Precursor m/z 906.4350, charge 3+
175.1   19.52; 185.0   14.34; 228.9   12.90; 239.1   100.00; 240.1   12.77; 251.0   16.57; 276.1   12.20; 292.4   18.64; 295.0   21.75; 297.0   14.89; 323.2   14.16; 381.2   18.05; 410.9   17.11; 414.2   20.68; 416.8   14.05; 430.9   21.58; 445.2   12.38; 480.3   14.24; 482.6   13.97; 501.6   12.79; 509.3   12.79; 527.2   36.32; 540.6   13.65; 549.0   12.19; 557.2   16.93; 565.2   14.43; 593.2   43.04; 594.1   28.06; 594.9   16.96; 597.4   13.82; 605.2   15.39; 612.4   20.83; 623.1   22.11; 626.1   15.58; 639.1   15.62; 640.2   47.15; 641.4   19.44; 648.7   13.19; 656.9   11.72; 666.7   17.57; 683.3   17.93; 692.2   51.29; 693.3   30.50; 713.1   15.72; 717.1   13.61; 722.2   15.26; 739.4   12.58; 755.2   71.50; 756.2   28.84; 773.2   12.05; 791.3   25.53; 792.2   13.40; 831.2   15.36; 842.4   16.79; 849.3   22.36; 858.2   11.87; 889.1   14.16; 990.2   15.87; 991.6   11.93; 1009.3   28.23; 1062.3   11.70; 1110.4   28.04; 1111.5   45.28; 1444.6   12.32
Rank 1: RQEIIDSM(+15.99)GENNGFTSMVVLCTTR [very strong]
Mods: oxidation on M8
Formula: C111H185N33O40S3
Monoisotopic mass: 2716.2619 Da
Bond coverage: 11 of 23
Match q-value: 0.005
Source protein: Putative major head protein (ORF122, F1D1E5)
Location: 188-211
Observed mass: 2716.283 Da
Residues whose order the peaks leave open: R1-I4, M8-F14, S16-M17, L20-T22
Peak identities: 175.1 y1, 276.1 y2, 593.2 y5, 297.0 y5^2+, 692.2 y6, 791.3 y7, 1009.3 y9, 1110.4 y10, 527.2 b4, 640.2 b5, 755.2 b6, 842.4 b7, 648.7 y12-18^2+, 693.3 y6 M+1, 756.2 b6 M+1, 792.2 y7 M+1

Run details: The study covers Vibrio cholerae O1 biovar El Tor str. N16961 and Vibrio phage ICP1_2006_E. Proteolytic enzyme: trypsin. The fragmentation method was HCD, and the measurements were made on Orbitrap Fusion Lumos. Low-resolution MS/MS; allow 0.5 m/z on fragment masses.